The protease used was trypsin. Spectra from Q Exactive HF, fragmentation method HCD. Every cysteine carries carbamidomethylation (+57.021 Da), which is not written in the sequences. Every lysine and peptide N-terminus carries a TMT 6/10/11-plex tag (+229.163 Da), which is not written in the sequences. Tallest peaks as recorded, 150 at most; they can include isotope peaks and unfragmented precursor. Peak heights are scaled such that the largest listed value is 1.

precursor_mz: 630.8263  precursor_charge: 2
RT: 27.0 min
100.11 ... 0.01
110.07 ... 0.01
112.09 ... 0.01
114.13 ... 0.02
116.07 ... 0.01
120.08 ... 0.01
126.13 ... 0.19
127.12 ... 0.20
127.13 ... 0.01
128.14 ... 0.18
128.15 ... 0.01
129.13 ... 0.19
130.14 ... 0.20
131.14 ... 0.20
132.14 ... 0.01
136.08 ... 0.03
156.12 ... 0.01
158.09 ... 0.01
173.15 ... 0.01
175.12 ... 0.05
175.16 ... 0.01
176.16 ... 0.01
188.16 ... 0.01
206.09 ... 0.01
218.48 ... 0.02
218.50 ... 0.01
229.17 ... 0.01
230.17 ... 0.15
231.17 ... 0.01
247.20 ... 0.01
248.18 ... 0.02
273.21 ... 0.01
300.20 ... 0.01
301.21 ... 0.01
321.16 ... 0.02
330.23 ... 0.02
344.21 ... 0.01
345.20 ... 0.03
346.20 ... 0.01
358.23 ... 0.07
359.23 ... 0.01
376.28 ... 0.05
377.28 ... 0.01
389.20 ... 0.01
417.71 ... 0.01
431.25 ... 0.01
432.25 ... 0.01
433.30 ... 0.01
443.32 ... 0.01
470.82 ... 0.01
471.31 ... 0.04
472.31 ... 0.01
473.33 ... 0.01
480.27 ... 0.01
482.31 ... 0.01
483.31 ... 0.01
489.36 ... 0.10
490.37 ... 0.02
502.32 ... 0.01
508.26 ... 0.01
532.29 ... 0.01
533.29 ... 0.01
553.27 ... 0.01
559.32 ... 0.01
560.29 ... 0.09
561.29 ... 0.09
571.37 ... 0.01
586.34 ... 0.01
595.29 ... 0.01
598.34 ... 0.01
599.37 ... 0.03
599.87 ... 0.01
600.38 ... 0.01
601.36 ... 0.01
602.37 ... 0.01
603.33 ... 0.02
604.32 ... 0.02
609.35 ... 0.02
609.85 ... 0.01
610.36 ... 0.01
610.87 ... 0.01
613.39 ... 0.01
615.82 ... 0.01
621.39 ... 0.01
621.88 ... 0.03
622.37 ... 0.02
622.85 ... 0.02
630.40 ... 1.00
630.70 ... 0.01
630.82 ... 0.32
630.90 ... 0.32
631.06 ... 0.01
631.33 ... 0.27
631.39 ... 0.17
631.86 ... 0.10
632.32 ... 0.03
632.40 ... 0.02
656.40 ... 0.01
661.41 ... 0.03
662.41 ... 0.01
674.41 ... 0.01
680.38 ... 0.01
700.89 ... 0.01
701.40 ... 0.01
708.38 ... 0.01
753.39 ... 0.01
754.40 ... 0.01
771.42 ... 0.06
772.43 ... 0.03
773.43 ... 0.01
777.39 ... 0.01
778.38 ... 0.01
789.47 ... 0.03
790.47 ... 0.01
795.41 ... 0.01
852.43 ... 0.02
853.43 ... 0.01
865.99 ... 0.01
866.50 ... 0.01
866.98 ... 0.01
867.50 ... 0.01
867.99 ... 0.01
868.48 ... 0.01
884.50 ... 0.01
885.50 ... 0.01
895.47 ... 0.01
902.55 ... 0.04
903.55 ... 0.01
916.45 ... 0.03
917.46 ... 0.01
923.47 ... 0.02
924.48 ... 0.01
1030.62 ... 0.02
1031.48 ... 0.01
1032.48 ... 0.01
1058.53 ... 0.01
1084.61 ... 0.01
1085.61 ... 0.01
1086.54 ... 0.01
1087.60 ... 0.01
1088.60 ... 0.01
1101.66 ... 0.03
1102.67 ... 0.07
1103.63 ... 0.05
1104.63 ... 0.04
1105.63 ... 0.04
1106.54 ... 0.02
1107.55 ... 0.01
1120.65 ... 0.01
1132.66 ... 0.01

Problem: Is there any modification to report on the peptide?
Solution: Negative.

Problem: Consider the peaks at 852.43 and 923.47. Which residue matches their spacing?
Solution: Subtraction gives 71.04, which matches the residue mass of alanine (A) (71.04).

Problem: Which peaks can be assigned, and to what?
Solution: 175.12 -> y1 +R, 553.27 -> y5, 753.39 -> y7 +SL, 916.45 -> y8 +Y, 345.20 -> b1 +D, 508.26 -> b2 +Y, 595.29 -> b3 +S, 708.38 -> b4 +L, 795.41 -> b5 +S, 852.43 -> b6 +G, 923.47 -> b7 +A, 1086.54 -> b8 +Y, 158.09 -> y1-17, 321.16 -> y2-17, 777.39 -> b5-18, 480.27 -> a2, 680.38 -> a4, 895.47 -> a7, 630.82 -> parent(2+), 112.09 -> imm R-17, 136.08 -> imm Y, 230.17 -> tag ion, 126.13 -> reporter, 127.12 -> reporter, 127.13 -> reporter, 128.14 -> reporter, 129.13 -> reporter, 130.14 -> reporter, 131.14 -> reporter, 132.14 -> reporter isotope, 231.17 -> tag ion isotope, 346.20 -> b1 isotope, 754.40 -> y7 isotope, 853.43 -> b6 isotope

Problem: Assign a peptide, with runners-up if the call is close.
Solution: DYSLSGAYR
How sure: high
Runners-up: n/a

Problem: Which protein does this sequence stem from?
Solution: Pseudouridylate synthase 7 homolog (Pus7, A0A8I5ZQ13), residues 572 to 580.

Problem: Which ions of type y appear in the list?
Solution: y1, y5, y7 and y8.

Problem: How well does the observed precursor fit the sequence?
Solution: The theoretical value, m/z 630.8247, yields a relative error of +2.5 ppm.

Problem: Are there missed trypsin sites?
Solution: It has none.